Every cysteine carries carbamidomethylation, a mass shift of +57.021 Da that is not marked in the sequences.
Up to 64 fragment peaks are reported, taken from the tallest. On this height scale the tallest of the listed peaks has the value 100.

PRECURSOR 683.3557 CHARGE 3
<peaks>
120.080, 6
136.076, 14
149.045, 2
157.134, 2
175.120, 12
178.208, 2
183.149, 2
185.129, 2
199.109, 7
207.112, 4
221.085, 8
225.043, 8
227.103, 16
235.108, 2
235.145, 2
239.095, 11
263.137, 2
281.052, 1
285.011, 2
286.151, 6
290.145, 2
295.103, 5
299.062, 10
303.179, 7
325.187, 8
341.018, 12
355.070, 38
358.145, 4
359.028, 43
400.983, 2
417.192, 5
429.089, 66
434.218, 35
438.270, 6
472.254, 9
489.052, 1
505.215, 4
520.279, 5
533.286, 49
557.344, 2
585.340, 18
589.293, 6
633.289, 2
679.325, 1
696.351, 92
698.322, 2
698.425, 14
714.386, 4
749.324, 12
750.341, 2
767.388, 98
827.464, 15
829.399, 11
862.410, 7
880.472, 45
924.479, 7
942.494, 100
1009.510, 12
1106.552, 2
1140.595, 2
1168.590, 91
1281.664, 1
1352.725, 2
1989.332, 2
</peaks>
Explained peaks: 175.12 y1 +R | 303.18 y2 +Q | 434.22 y3 +M | 533.29 y4 +V | 696.35 y5 +Y | 767.39 y6 +A | 880.47 y7 +L | 1009.51 y8 +E | 438.27 b4 | 585.34 b5 +F | 698.43 b6 +I | 827.46 b7 +E | 942.49 b8 +D | 1168.59 b10 +PE | 1281.66 b11 +L | 1352.73 b12 +A | 286.15 y2-NH3 | 417.19 y3-NH3 | 679.33 y5-NH3 | 924.48 b8-H2O | 183.15 a2 | 557.34 a5 | 1140.60 a10 | 157.13 internal LA-CO | 185.13 internal LA | 199.11 internal PE-CO | 207.11 internal AY-CO | 227.10 internal PE | 235.11 internal AY | 235.15 internal YV-CO | 263.14 internal YV | 325.19 internal PVQ | 472.25 internal PVQF | 714.39 internal PVQFIE | 120.08 immonium F | 136.08 immonium Y
Candidate: LPVQFIEDPELAYVMQR [98%]
Calculated mass: 2047.0448 Da; Precursor mass error: +0.2 ppm; Backbone bonds with an ion: 13 of 16

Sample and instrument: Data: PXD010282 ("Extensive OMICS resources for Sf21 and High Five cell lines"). Organisms in this study: Spodoptera frugiperda and Trichoplusia ni. Sample conditions: strain: High Five; material: cells; extract: tryptic peptides, high pH reversed-phase prefractionated; method: MaxQuant Andromeda peak list, HCD FTMS. Digested with trypsin. Where isotope peaks gave a fragment's charge, it was converted to its singly charged m/z.